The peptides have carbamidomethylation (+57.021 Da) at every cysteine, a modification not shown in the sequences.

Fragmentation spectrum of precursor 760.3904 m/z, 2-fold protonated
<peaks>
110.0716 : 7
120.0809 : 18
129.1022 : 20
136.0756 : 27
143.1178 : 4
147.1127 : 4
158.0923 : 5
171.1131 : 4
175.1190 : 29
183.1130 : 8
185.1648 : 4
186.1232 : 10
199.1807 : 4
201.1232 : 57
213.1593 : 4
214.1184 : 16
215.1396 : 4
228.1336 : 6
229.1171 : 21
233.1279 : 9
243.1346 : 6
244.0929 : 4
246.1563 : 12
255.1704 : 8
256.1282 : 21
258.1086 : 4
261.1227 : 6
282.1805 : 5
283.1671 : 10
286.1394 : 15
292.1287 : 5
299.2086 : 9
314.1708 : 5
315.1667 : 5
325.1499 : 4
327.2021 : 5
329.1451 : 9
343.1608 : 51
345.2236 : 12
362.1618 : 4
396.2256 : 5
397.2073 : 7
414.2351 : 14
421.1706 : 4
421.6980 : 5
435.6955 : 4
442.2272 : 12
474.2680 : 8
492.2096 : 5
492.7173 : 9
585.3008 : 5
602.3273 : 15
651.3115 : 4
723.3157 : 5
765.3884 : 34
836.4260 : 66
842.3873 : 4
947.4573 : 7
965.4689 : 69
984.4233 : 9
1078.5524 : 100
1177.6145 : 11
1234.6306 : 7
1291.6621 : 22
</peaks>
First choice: DLGGVLEAYQEVAR
Confidence: secure, 99%
Elemental formula: C66H106N18O23
Calculated monoisotopic mass: 1518.7678 Da
Matched intensity: 77%
Bonds covered: 12 of 13
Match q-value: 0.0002
Order taken from the database: D1-L2
Peak identities: 1078.5524 y9 | 965.4689 y8 | 836.4260 y7 | 201.1232 a2 | 343.1608 b4 | 765.3884 y6 | 175.1190 y1 | 136.0756 imm(Y) | 1291.6621 y12 | 229.1171 b2 | 214.1184 int(GGV) | 602.3273 y5 | 286.1394 b3 | 414.2351 a5 | 345.2236 y3 | 442.2272 b5 | 246.1563 y2 | 1177.6145 y10 | 474.2680 y4 | 1234.6306 y11 | 947.4573 y8-H2O | 228.1336 int(LGG) | 243.1346 int(LE) | 327.2021 int(LGGV) | 315.1667 a4 | 292.1287 int(YQ) | 158.0923 y1-NH3 | 492.2096 int(EAYQ) | 585.3008 y5-NH3 | 314.1708 int(LEA) | 421.1706 int(YQE) | 213.1593 int(VL) | 325.1499 b4-H2O | 258.1086 int(QE) | 185.1648 int(VL-CO) | 215.1396 int(LE-CO) | 171.1131 int(LG) | 143.1178 int(LG-CO)

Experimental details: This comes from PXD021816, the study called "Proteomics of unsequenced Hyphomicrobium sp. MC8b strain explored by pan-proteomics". The sample material stems from Hyphomicrobium sp. MC8b. Sample conditions: strain: MC8b; material: cells; medium: mineral minimal medium; time: exponential phase; genome: PRJEB40967. Digestion was done with trypsin. Note that the instrument was Q Exactive HF.